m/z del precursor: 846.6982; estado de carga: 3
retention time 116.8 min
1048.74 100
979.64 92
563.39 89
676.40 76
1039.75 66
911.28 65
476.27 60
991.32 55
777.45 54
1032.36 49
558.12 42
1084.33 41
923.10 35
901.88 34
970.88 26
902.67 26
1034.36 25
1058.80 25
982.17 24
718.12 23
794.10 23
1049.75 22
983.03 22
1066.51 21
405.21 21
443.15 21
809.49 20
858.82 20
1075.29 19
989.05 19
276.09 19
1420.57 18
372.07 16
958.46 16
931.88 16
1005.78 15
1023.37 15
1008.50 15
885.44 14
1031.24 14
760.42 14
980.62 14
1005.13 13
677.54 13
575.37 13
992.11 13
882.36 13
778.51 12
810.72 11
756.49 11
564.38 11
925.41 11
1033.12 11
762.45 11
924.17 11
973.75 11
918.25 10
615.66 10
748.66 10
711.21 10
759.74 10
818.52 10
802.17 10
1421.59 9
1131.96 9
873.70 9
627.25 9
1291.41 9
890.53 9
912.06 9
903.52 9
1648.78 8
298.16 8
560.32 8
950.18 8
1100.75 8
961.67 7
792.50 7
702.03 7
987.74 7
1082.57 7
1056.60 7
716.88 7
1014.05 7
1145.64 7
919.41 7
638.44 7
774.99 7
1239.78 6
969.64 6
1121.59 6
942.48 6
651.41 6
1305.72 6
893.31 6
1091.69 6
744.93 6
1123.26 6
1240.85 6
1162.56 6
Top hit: C[+39.9949]VEADC[+57.0215]GQMQEELDLTISAETR (likely, 70%); alternatively anything else (unlikely, 30%)
Observed mass: 2537.073 Da
Ion assignments:
ion	m/z
y2+	276.09
b3+	372.07
y3+	405.21
b4+	443.15
y4+	476.27
b5+	558.12
y5+	563.39
y5+ isotope	564.38
y6+	676.40
y6+ isotope	677.54
b6+	718.12
y7-NH3+	760.42
y7+	777.45
y7+ isotope	778.51
y14-H2O++	809.49
y14++	818.52
y15++	882.36
y8+	890.53
y16++	911.28
b16-H2O++	923.10
b16++	931.88
b17-H2O++	979.64
y17-H2O++	982.17
y17++	991.32
b18++	1032.36
b9+	1034.36
y18++	1048.74
y19++	1084.33
y10-H2O+	1100.75
b20++	1131.96
b10+	1162.56
b11+	1291.41
b12+	1420.57
b12+ isotope	1421.59

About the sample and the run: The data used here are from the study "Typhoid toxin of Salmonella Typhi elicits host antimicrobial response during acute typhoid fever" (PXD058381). Species of origin: Homo sapiens. Recorded for this sample: material: blood plasma, immunodepleted of 14 abundant proteins. Digest: trypsin. Instrument: LTQ Orbitrap Elite, CID. Expect fragment mass errors of up to 0.5 m/z.